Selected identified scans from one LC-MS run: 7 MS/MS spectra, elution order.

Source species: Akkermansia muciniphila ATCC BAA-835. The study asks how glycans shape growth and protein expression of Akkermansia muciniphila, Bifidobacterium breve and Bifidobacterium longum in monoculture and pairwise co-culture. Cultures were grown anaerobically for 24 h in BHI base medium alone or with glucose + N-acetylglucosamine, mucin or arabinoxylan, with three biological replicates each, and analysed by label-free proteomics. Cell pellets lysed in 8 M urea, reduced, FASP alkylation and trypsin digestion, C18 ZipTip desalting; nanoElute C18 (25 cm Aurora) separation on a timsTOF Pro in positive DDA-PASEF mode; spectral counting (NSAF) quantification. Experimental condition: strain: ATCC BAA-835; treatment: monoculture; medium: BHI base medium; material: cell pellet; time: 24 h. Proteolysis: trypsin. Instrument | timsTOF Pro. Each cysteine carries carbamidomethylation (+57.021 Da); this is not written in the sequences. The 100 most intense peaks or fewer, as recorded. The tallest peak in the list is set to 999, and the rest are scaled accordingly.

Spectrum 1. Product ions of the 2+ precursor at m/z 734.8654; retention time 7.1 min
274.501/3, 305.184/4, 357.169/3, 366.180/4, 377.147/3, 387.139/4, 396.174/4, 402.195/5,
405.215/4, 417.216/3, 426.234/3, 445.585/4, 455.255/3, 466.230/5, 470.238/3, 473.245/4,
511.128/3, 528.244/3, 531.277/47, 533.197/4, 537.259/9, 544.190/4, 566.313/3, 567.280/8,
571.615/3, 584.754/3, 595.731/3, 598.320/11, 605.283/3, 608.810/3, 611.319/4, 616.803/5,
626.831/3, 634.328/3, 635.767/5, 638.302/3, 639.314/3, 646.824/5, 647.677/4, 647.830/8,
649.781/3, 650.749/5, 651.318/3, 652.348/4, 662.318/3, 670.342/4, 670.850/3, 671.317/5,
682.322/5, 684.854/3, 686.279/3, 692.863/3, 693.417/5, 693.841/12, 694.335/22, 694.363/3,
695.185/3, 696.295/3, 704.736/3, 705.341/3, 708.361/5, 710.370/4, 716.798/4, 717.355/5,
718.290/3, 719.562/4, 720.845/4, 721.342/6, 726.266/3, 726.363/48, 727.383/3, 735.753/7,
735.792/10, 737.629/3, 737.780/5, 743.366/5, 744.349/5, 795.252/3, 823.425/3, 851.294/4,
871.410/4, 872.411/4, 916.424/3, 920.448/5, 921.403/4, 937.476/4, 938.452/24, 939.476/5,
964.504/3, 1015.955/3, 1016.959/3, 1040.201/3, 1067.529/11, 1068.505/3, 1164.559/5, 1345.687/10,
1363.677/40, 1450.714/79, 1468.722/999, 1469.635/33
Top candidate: ESGKPVQPDPEKAS, 0.90
Peak assignments:
1468.722	parent
531.277	y5
1363.677	b13
938.452	b9
598.320	b6
1067.529	y10
646.824	b12 2+
402.195	b4
920.448	b9-H2O
708.361	b7-H2O
305.184	y3
872.411	y8 13C
871.410	y8
670.342	y13 2+
626.831	y12 2+
823.425	b8
670.850	y13 2+ 13C

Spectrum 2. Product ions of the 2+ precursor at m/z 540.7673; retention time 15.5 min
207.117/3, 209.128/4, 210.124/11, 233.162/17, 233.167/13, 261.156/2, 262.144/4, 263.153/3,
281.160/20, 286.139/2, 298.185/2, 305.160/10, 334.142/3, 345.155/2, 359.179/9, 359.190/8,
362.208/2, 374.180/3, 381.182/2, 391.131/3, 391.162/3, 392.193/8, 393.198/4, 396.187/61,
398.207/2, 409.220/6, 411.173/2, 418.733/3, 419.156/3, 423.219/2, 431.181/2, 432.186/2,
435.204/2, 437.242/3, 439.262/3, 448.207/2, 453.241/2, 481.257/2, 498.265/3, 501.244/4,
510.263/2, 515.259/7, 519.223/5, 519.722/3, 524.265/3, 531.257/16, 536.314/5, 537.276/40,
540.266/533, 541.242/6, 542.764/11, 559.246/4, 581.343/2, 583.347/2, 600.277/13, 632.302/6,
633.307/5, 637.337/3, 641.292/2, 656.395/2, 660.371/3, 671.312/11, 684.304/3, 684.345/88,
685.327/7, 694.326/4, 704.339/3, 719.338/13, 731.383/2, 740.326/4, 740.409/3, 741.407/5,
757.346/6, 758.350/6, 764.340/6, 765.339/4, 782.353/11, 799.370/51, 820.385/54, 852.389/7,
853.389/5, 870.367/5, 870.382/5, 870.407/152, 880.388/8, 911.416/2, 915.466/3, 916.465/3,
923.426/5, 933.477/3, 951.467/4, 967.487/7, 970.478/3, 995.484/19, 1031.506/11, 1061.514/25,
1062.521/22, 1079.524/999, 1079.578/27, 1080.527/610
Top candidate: FLTSLCPDK, 0.90
Peak assignments:
820.385	y7
719.338	y6
233.167	a2
359.190	y3
632.302	y5
519.223	y4
633.307	y5 13C
262.144	y2
704.339	b6-H2O
915.466	y8-H2O
933.477	y8
916.465	y8-H2O 13C
261.156	b2
362.208	b3

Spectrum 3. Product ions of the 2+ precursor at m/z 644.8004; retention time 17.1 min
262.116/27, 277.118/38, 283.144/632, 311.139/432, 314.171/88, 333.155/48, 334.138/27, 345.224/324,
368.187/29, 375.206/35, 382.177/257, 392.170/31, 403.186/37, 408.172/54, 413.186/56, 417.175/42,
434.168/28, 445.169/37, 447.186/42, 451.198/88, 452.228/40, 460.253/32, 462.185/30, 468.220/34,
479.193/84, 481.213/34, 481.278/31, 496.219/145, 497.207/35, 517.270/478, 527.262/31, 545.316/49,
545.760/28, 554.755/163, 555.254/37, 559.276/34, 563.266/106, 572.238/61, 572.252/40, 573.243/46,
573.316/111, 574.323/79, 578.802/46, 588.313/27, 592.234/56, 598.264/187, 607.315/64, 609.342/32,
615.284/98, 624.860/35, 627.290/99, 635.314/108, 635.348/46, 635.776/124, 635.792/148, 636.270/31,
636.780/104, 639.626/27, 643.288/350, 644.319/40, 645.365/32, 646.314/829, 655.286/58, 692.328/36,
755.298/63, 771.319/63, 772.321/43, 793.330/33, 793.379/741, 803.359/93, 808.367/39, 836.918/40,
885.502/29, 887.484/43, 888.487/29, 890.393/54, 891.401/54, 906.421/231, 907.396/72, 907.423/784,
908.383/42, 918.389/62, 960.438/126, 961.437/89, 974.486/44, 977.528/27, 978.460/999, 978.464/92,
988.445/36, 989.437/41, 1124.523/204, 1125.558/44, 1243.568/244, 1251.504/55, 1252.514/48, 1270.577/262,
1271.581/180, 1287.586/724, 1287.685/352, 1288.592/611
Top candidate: YFANFEGDGLR, 0.99
Peak assignments:
907.423	y8
793.379	y7
283.144	a2
1288.592	parent
517.270	y5
311.139	b2
345.224	y3
382.177	b3
554.755	y10-NH3 2+
635.792	parent-H2O 2+
496.219	b4
960.438	y9-H2O
563.266	y10 2+
978.464	y9
961.437	y9-H2O 13C
479.193	b4-NH3
755.298	b6-NH3
891.401	y8-NH3 13C
890.393	y8-NH3
333.155	internal-FAN
277.118	internal-FE
555.254	y10-NH3 2+ 13C
468.220	a4
481.213	y9-NH3 2+
460.253	y4
334.138	internal-FEG
262.116	internal-NF

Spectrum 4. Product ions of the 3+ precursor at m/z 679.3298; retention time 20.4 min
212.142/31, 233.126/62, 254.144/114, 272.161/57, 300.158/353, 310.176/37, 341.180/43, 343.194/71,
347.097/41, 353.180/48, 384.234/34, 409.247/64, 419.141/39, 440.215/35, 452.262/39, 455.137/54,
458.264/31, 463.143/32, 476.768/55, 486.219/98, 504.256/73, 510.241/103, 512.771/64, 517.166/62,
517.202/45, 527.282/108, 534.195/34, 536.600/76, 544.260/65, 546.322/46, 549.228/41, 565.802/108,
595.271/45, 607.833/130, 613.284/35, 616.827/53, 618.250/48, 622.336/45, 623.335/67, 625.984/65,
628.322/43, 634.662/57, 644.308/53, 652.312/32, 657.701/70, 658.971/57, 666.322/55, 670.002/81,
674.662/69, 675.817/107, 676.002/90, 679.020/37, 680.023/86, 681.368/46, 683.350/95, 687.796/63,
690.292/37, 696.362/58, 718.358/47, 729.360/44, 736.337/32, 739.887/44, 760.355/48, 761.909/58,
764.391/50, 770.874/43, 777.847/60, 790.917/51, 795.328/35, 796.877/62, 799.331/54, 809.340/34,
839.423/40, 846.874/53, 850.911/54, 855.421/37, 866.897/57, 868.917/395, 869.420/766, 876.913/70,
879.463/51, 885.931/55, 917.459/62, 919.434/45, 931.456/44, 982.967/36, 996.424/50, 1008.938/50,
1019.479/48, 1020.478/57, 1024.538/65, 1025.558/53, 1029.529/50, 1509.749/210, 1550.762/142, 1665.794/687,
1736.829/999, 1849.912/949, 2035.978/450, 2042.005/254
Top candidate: ADIADCFLAEHEAALVYK, 0.99
Peak assignments:
1736.829	y15
1849.912	y16
869.420	y15 2+ 13C
1665.794	y14
2035.978	parent
868.917	y15 2+
300.158	b3
1550.762	y13
486.219	b5
409.247	y3
272.161	a3
353.180	b4-H2O
622.336	y11 2+
310.176	y2
982.967	y17 2+

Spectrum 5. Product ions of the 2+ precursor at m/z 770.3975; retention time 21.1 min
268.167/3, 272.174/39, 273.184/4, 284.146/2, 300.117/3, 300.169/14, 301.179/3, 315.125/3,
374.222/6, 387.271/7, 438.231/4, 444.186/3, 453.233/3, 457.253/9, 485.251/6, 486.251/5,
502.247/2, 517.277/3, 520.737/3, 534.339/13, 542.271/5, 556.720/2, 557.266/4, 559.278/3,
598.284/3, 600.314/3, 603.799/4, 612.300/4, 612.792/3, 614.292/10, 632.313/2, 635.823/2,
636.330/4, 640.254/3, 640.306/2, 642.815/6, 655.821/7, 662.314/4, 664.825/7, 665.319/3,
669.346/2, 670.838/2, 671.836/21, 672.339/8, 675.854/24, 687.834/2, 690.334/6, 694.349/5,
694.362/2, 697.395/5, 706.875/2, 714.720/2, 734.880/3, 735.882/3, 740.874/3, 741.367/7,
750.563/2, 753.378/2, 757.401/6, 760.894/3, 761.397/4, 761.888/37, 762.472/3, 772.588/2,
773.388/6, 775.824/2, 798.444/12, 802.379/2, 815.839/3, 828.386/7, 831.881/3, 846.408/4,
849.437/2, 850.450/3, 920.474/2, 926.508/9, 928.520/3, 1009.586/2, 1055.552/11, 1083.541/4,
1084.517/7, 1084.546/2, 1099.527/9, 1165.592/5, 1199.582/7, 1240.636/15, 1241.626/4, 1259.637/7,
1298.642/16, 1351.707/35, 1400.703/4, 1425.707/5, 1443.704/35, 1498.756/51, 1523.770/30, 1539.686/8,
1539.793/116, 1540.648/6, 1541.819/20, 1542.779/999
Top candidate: WIGQEQTYFLVR, 0.90
Peak assignments:
1539.793	parent
272.174	a2
761.888	parent-NH3 2+
1240.636	y10
300.169	b2
534.339	y4
798.444	y6
1055.552	y8
614.292	b5
457.253	a4
926.508	y7
387.271	y3
485.251	b4
697.395	y5
1165.592	y9-H2O
761.397	parent-H2O 2+
612.300	y10-NH3 2+

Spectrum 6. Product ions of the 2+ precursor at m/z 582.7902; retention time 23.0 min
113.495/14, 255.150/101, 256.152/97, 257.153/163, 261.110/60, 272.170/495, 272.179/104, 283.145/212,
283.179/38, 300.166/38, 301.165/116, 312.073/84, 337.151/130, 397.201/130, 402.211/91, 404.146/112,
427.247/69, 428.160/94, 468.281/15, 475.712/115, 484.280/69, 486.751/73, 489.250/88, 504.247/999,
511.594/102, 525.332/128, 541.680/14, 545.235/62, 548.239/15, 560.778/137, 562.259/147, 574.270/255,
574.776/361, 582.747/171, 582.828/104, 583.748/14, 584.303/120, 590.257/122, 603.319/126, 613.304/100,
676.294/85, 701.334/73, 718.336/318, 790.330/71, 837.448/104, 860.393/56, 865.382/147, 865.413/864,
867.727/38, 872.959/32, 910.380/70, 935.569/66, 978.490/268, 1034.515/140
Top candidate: WLFDVPMEK, 0.99
Peak assignments:
504.247	y4
865.413	y7
574.776	parent-NH3 2+ 13C
718.336	y6
978.490	y8
574.270	parent-NH3 2+
562.259	b4
603.319	y5
272.179	a2
300.166	b2

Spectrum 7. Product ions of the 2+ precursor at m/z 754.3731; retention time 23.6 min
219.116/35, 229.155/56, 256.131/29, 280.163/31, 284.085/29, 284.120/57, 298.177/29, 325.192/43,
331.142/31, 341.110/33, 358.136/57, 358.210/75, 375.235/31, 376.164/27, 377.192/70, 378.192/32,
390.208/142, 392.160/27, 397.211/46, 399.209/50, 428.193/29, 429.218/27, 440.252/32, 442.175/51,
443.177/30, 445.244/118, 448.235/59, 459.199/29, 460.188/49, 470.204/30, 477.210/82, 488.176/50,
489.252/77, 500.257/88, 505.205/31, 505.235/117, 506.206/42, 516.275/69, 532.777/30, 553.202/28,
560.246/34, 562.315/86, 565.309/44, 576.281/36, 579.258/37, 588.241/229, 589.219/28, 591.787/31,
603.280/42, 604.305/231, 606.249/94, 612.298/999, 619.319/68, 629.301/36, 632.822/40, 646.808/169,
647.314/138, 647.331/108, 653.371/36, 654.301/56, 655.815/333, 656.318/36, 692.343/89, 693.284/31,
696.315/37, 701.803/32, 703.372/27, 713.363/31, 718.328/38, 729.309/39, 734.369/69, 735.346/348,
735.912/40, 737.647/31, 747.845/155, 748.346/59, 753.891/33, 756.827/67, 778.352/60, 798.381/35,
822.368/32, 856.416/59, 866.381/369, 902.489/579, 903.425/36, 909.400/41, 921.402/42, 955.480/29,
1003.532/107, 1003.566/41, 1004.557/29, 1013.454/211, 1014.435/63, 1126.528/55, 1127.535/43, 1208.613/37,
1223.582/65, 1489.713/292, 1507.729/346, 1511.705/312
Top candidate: EGNGFTPLMLAAMR, 0.90
Peak assignments:
902.489	y8
1507.729	parent
604.305	y11 2+
588.241	b6-H2O
1003.532	y9
606.249	b6
692.343	y6
477.210	a5
377.192	y3
448.235	y4
358.136	b4
488.176	b5-NH3
798.381	b8-H2O
341.110	b4-NH3
378.192	y3 13C
505.205	b5
284.085	b3-NH3
589.219	b6-NH3